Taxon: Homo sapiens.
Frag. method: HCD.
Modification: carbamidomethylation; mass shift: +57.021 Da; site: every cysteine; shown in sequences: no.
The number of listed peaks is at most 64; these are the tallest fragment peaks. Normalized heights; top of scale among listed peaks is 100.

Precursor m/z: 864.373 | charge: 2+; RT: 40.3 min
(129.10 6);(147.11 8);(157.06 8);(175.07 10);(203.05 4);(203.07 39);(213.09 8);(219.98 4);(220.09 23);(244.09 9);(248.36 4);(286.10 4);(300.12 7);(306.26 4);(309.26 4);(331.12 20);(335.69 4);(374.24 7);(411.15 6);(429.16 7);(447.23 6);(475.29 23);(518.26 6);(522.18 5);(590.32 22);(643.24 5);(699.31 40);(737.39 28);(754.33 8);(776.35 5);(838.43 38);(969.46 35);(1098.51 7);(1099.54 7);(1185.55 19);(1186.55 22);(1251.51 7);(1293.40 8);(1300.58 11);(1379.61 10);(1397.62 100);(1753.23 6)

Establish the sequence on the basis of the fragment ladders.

The precursor ion at m/z 864.373 carries charge 2+, so its neutral mass is 1726.731 Da.

The y series is read from the C-terminus and starts from water plus a proton (19.018):
y1 147.11: +128.09 = K
y3 374.24: +227.13 = a gap that could be A + R, or L/I + N, or Q + V
y4 475.29: +101.05 = T
y5 590.32: +115.03 = D
y6 737.39: +147.07 = F
y7 838.43: +101.04 = T
y8 969.46: +131.03 = M
y9 1098.51: +129.05 = E
y10 1185.55: +87.04 = S
y11 1300.58: +115.03 = D
y12 1397.62: +97.04 = P
Whole peptide (MH+) minus the last y ion: 330.12 = a stretch of undetermined residues

b ladder (N-terminus first), start = proton (1.007):
b2 203.07: +202.06 = a gap that could be A + M, or D + S
b3 331.12: +128.05 = Q

That gives [202.06 Da]QPDSEMTFDT[227.13 Da]K; these steps do not settle the rest.

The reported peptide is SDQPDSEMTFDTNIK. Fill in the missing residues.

202.06 = SD (calculated 202.059)
227.13 = NI (calculated 227.127)
Peptide mass: 1726.736 Da (calculated).

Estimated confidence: 99%
Explained peaks:
y12	1397.62
y12(2+)	699.31
b2	203.07
y7	838.43
y8	969.46
y6	737.39
y4	475.29
y5	590.32
y10 13C	1186.55
b3	331.12
y10	1185.55
y11	1300.58
a2	175.07
y12-H2O	1379.61
internal-DQ	244.09
y13-H2O(2+)	754.33
internal-PD	213.09
y1	147.11
internal-PDS	300.12
y3	374.24
internal-PDSE	429.16
y9	1098.51
b4-NH3	411.15
y1-H2O	129.10